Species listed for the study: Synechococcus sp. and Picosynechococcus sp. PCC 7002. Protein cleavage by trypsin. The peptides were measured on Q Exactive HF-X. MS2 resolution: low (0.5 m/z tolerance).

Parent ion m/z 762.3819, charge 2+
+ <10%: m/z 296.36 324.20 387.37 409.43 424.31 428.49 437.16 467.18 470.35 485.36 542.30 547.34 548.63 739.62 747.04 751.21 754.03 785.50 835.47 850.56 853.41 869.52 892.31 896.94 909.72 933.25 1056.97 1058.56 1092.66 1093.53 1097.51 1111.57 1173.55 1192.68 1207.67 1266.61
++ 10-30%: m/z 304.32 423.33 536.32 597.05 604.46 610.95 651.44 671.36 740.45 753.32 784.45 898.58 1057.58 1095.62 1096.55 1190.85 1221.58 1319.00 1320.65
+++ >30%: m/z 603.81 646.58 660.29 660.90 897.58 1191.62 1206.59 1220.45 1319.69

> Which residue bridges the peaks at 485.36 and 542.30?
Gap 56.94: glycine (G), residue mass 57.02.

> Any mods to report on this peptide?
Modified: yes (carbamidomethylation on C10).

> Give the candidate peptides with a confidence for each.
KEGIGGEILC(+57.02)YVW, 99%

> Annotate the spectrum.
ion	m/z
y2	304.32
y3	467.18
b5	485.36
b6	542.30
b11 2+	610.95
b12 2+	660.29
b7	671.36
y5	740.45
p-H2O 2+	753.32
b8	784.45
b8 iso1	785.50
y6-H2O	835.47
y6	853.41
a9	869.52
b9	897.58
b9 iso1	898.58
b10	1057.58
b10 iso1	1058.56
y9	1096.55
y9 iso1	1097.51
y11	1266.61
b12	1319.69
b12 iso1	1320.65

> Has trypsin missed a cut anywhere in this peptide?
The peptide has 1, after K1.

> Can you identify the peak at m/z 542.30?
Peak m/z 542.30 -> b6: the first 6 residues (KEGIGG), charge 1+.

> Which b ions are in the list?
b5, b6, b7, b8, b9, b10, b11 and b12.